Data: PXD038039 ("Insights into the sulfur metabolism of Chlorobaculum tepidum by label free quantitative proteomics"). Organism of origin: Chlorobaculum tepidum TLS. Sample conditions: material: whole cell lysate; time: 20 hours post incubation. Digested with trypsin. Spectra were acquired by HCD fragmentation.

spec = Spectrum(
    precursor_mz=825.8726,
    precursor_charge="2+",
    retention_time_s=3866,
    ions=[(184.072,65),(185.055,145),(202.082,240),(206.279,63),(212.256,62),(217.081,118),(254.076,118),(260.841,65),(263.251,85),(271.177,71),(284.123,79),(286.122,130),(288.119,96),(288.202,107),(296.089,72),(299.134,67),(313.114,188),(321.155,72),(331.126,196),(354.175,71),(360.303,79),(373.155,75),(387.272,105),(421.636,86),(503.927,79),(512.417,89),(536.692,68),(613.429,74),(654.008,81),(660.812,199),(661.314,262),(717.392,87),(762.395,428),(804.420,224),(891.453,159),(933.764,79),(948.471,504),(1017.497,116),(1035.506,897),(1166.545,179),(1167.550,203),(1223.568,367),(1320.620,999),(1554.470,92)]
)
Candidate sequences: {"NSEPGMSGSSSNEVLR": "99%"}
Modified residues: none; Chemical formula: C64H107N21O28S; Calculated mass: 1649.7315 Da; Mass error: -0.5 ppm; Cleavages seen: 11 of 15; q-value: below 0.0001; Species: Chlorobaculum tepidum; Measured neutral mass: 1649.731 Da; Order not fixed by the main ion series: N1-S2, S11-E13, L15-R16
Interpreted peaks: {"b2-H2O+": 184.072, "b2-NH3+": 185.055, "b2+": 202.082, "SE internal": 217.081, "y2-NH3+": 271.177, "EPG internal": 284.123, "PGM internal": 286.122, "y2+": 288.202, "b3-H2O+": 313.114, "b3+": 331.126, "PGMS internal": 373.155, "y3+": 387.272, "y13++": 660.812, "y13++ isotope": 661.314, "y6+": 717.392, "y7+": 804.420, "y8+": 891.453, "y9+": 948.471, "y10-H2O+": 1017.497, "y10+": 1035.506, "y11+": 1166.545, "y11+ isotope": 1167.550, "y12+": 1223.568, "y13+": 1320.620}